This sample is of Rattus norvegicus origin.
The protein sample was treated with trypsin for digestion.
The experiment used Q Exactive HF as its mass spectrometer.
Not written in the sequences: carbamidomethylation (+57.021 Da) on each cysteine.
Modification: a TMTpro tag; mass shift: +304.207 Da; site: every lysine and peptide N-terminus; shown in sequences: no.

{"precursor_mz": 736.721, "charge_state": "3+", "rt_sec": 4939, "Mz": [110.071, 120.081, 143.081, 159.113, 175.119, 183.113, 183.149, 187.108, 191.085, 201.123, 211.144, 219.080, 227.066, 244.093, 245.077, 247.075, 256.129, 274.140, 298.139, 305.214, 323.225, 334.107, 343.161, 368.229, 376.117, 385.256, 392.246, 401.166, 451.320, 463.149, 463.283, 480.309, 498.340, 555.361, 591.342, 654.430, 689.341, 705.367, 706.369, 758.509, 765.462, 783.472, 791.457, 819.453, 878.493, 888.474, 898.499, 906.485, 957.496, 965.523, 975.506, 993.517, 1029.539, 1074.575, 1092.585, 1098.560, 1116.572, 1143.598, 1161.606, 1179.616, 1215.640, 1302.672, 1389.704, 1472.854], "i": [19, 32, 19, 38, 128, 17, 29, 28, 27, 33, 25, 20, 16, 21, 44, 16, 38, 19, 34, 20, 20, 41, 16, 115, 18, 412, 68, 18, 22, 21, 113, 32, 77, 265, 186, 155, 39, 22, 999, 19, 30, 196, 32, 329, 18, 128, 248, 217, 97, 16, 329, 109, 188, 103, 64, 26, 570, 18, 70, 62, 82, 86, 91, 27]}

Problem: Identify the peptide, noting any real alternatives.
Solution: SAQDLSSVSMDEVGIPLR, probability 0.99

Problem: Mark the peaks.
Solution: 159.113 = internal SV-CO, 175.119 = y1, 183.113 = internal LS-H2O, 183.149 = internal IP-CO, 187.108 = internal SV, 191.085 = internal SM-CO, 201.123 = internal LS, 211.144 = internal IP, 219.080 = internal SM, 227.066 = internal DE-H2O, 244.093 = internal QD, 245.077 = internal DE, 247.075 = internal MD, 256.129 = internal SSV-H2O, 274.140 = internal SSV, 305.214 = whole tag, 334.107 = internal SMD, 368.229 = y3-NH3, 376.117 = internal MDE, 385.256 = y3, 392.246 = b1, 401.166 = internal DEVG, 463.149 = internal SMDE, 463.283 = b2, 498.340 = y4, 555.361 = y5, 591.342 = b3, 654.430 = y6, 689.341 = b4-NH3, 706.369 = b4, 765.462 = y7-H2O, 783.472 = y7, 791.457 = a5, 819.453 = b5, 878.493 = a6, 888.474 = b6-H2O, 898.499 = y8, 906.485 = b6, 965.523 = a7, 975.506 = b7-H2O, 993.517 = b7, 1029.539 = y9, 1074.575 = b8-H2O, 1092.585 = b8, 1098.560 = y10-H2O, 1116.572 = y10, 1161.606 = b9-H2O, 1179.616 = b9, 1215.640 = y11, 1302.672 = y12, 1389.704 = y13